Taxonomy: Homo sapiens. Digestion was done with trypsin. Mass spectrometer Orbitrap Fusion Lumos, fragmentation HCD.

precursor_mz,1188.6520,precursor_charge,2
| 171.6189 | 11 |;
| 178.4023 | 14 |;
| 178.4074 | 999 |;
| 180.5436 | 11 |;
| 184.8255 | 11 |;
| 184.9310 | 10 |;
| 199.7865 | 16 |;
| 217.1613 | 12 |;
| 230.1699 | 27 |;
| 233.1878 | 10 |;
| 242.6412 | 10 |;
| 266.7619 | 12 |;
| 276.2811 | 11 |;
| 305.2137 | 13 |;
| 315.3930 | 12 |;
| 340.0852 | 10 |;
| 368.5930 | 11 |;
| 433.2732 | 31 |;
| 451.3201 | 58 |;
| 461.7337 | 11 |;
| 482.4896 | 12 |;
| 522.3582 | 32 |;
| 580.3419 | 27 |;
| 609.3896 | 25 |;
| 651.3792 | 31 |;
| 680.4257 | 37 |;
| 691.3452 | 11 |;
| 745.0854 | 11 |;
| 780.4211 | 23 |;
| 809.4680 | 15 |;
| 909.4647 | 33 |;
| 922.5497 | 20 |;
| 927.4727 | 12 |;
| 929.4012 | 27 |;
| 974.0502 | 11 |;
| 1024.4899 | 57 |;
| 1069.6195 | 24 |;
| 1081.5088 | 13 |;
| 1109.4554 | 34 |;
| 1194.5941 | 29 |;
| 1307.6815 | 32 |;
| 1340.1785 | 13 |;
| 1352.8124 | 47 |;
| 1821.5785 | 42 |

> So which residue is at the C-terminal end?
Residue: lysine (K).

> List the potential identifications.
(tmtpro)-QFAEEN(deam)GLLFLEASAK(tmtpro)
Conf.: 99%

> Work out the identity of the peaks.
| m/z | ion |
|---|---|
| 305.2137 | tag ion |
| 433.2732 | b1 |
| 451.3201 | y1 |
| 522.3582 | y2 |
| 580.3419 | b2 |
| 609.3896 | y3 |
| 651.3792 | b3 |
| 680.4257 | y4 |
| 780.4211 | b4 |
| 809.4680 | y5 |
| 909.4647 | b5 |
| 922.5497 | y6 |
| 1024.4899 | b6 |
| 1069.6195 | y7 |
| 1081.5088 | b7 |
| 1194.5941 | b8 |
| 1307.6815 | b9 |
| 1352.8124 | y10 |

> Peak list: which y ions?
y1, y2, y3, y4, y5, y6, y7 and y10.

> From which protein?
Ras-related protein Rab-14 (RAB14, P61106), residues 141 to 156.